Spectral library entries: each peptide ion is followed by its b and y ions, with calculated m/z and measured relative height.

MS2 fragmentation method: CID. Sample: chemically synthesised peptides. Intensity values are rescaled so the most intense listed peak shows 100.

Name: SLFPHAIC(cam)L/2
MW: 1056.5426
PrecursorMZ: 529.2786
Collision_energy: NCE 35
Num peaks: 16
201.12 25 b2
292.13 34 y2
348.19 19 b3
405.22 5 y3
429.22 100 y7²⁺
445.24 1 b4
463.73 64 b8²⁺
476.25 3 y4
485.76 7 y8²⁺
582.30 2 b5
613.31 3 y5
653.34 5 b6
710.37 64 y6
766.42 43 b7
857.43 90 y7
926.46 16 b8

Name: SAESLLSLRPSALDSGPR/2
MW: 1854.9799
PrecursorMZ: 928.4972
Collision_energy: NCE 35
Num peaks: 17
416.23 70 y4
531.25 2 y5
628.34 2 y12²⁺
684.88 2 y13²⁺
715.37 1 y7
741.43 2 y14²⁺
784.94 29 y15²⁺
849.46 1 y16²⁺
899.46 27 y9
957.54 12 b9
1141.62 1 b11
1325.74 3 b13
1368.76 1 y13
1440.77 100 b14
1527.80 2 b15
1584.82 3 b16
1681.88 2 b17

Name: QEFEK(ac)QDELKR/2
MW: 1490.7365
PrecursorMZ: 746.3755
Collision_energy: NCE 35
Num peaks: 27
258.11 7 b2
303.21 9 y2
330.69 3 y5²⁺
352.67 1 b5²⁺
405.18 9 b3
416.30 25 y3
474.21 1 b7²⁺
479.77 23 y7²⁺
534.22 11 b4
538.73 1 b8²⁺
544.29 8 y8²⁺
545.34 65 y4
595.27 1 b9²⁺
617.82 100 y9²⁺
659.32 3 b10²⁺
660.37 38 y5
682.35 29 y10²⁺
704.33 10 b5
788.43 48 y6
832.38 4 b6
947.41 16 b7
958.53 53 y7
1076.45 7 b8
1087.57 22 y8
1189.54 10 b9
1234.64 40 y9
1317.63 9 b10

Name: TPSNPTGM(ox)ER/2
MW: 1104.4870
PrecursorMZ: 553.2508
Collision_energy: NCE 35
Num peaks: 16
199.11 7 b2
286.14 3 b3
304.16 2 y2
353.66 28 y6²⁺
400.18 26 b4
410.68 2 y7²⁺
451.20 2 y3
454.20 3 y8²⁺
502.73 26 y9²⁺
508.22 10 y4
598.28 2 b6
609.27 8 y5
706.32 100 y6
820.36 16 y7
907.39 17 y8
931.38 2 b9